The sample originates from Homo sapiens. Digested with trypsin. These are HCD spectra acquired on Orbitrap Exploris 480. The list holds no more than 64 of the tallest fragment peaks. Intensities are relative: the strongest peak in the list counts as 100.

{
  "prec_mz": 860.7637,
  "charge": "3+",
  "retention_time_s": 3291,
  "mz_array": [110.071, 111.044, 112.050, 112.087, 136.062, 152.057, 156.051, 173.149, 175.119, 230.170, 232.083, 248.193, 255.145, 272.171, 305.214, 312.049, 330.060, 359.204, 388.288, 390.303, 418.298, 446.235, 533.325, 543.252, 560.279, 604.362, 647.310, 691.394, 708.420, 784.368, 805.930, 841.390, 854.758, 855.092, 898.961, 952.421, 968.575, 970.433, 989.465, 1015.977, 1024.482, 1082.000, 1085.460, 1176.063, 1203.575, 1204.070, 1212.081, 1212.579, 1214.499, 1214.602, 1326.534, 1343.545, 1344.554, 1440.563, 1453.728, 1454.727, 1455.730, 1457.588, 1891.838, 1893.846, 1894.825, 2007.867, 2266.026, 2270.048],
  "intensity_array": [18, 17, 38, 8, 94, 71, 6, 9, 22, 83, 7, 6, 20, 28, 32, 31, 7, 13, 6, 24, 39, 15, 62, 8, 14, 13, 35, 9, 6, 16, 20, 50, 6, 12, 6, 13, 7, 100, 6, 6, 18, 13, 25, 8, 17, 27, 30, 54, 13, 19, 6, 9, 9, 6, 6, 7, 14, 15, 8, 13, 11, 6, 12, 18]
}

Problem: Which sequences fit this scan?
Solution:
1) (tmtpro)-IDASK(tmtpro)NEEDEGHSNSSPR [0.99]

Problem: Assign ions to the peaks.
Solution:
y9+	970.433
b2+	533.325
y8+	841.390
b1+	418.298
y6+	647.310
cleaved tag	305.214
y2+	272.171
b17++ M+1	1204.070
y10+	1085.460
a1+	390.303
y1+	175.119
b9++	805.930
y2-NH3+	255.145
y16++	1024.482
imm(H)	110.071
b17++	1203.575
y7+	784.368
y4+	446.235
y13+	1457.588
y5+	560.279
y11+	1214.499
b3+	604.362
y9-H2O+	952.421
y3+	359.204
y17++	1082.000
prec-NH3+++	855.092
y12+ M+1	1344.554
y12+	1343.545
b4+	691.394
y5-NH3+	543.252
imm(R-NH3)	112.087
prec-H2O+++	854.758
y13-NH3+	1440.563
b11++	898.961
y16-NH3++	1015.977

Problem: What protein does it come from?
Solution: Heterogeneous nuclear ribonucleoprotein D0 (HNRNPD, Q14103), residues 68 to 85.